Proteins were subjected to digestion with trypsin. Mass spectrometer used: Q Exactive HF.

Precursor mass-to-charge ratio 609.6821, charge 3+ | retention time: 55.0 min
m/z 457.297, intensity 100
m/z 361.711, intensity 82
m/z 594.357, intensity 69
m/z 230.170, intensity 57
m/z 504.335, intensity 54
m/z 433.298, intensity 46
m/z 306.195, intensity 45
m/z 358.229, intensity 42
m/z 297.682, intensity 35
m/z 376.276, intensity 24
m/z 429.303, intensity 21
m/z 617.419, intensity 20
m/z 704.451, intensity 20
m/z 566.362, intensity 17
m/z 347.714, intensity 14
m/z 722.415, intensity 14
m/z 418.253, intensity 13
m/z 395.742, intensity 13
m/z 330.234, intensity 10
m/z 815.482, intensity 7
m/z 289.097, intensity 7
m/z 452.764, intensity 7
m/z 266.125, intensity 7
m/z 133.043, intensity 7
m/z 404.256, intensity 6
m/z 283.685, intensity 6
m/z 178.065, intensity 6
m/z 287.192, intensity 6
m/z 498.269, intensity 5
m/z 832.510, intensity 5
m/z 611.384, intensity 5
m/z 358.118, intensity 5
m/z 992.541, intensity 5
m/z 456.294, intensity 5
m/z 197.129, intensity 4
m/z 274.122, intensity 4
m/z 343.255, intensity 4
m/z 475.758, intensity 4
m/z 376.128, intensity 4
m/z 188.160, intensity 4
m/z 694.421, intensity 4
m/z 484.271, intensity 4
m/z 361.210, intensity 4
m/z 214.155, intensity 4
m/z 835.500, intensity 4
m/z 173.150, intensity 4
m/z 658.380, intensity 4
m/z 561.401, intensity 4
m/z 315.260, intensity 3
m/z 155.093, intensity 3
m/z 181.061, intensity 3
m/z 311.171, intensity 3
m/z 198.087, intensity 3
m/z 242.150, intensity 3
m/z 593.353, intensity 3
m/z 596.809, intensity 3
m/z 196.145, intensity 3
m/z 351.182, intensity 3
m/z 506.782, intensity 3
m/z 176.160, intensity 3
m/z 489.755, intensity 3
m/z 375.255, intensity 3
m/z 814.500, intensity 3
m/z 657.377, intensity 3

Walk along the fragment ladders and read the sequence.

The precursor sits at m/z 609.6821 with charge 3+, so the neutral mass is 1826.024 Da.

Starting from water plus a proton (19.018), the y series reads from the C-terminus:
y1 376.276: +357.258 = K(+229.16)
y2 433.298: +57.022 = G
y3 504.335: +71.037 = A
y4 617.419: +113.084 = L/I
y5 704.451: +87.032 = S
y6 832.510: +128.059 = Q
y7 992.541: +160.031 = C(+57.02)
Beyond the last y ion, up to the whole peptide (MH+): 834.49 = a gap that this step does not resolve

The b ions, taken from the N-terminus, build up from a proton (1.007):
b1 287.192: +286.185 = G with the terminal +229.16
b2 358.229: +71.037 = A
b3 457.297: +99.068 = V
b4 594.357: +137.060 = H
b5 722.415: +128.058 = Q
b6 835.500: +113.085 = L/I

It matches [TMT6plex]-GAVHQLC[Carbamidomethyl]QSLAGK[TMT6plex], which is 1826.024 Da by calculation. Caveat: nothing in these steps tells L from I.

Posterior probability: 99%
Marked peaks: 133.043 is immonium C(cam) | 214.155 is internal-QL-CO | 230.170 is tag ion | 242.150 is internal-QL | 266.125 is internal-HQ | 274.122 is internal-LC[Carbamidomethyl] | 287.192 is b1 | 289.097 is internal-C[Carbamidomethyl]Q | 297.682 is b4++ | 330.234 is a2 | 358.118 is internal-C[Carbamidomethyl]QS-H2O | 358.229 is b2 | 361.711 is b5++ | 376.128 is internal-C[Carbamidomethyl]QS | 376.276 is y1 | 418.253 is b6++ | 429.303 is a3 | 433.298 is y2 | 457.297 is b3 | 489.755 is b7-NH3++ | 498.269 is b7++ | 504.335 is y3 | 566.362 is a4 | 594.357 is b4 | 596.809 is b9-H2O++ | 617.419 is y4 | 694.421 is a5 | 704.451 is y5 | 722.415 is b5 | 814.500 is y6-H2O | 815.482 is y6-NH3 | 832.510 is y6 | 835.500 is b6 | 992.541 is y7